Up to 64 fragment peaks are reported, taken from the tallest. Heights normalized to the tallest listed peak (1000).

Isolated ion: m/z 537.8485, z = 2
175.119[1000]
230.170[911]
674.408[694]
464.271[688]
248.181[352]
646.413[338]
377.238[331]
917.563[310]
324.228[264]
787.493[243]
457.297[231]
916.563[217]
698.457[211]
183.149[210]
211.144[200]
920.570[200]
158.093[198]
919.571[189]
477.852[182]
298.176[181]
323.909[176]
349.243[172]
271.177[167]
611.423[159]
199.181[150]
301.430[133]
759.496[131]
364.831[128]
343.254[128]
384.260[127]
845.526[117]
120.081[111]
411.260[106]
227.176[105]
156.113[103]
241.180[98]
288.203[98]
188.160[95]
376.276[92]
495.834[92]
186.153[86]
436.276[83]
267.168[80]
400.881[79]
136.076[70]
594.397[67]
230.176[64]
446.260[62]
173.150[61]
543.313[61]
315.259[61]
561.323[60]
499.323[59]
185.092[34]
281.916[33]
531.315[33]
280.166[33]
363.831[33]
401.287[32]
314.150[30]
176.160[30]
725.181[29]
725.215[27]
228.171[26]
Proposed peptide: [TMT6plex]-FSPILIR
Match confidence: 99%
Also possible: -
Elemental formula: C49[13C]4H88N11[15N]O11 | Precursor mass error: +2.3 ppm | Matched intensity: 66% | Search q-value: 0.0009 | Species: Mus musculus
Peak annotations: 175.119 is y1, 288.203 is y2, 401.287 is y3, 611.423 is y5, 698.457 is y6, 377.238 is b1, 464.271 is b2, 561.323 is b3, 674.408 is b4, 787.493 is b5, 158.093 is y1-NH3, 271.177 is y2-NH3, 384.260 is y3-NH3, 594.397 is y5-NH3, 446.260 is b2-H2O, 543.313 is b3-H2O, 349.243 is a1, 436.276 is a2, 646.413 is a4, 759.496 is a5, 183.149 is int. PI-CO, 185.092 is int. SP, 199.181 is int. IL-CO, 211.144 is int. PI, 227.176 is int. IL, 280.166 is int. SPI-H2O, 298.176 is int. SPI, 324.228 is int. PIL, 411.260 is int. SPIL, 120.081 is imm. F, 230.170 is cleaved tag

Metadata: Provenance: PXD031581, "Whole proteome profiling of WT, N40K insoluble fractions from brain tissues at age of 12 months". The sample under study is from Mus musculus. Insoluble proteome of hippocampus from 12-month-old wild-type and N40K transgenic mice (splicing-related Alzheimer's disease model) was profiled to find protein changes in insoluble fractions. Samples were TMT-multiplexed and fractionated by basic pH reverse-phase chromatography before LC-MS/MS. Digested with trypsin. The measurements used Q Exactive HF as the mass spectrometer and HCD for fragmentation.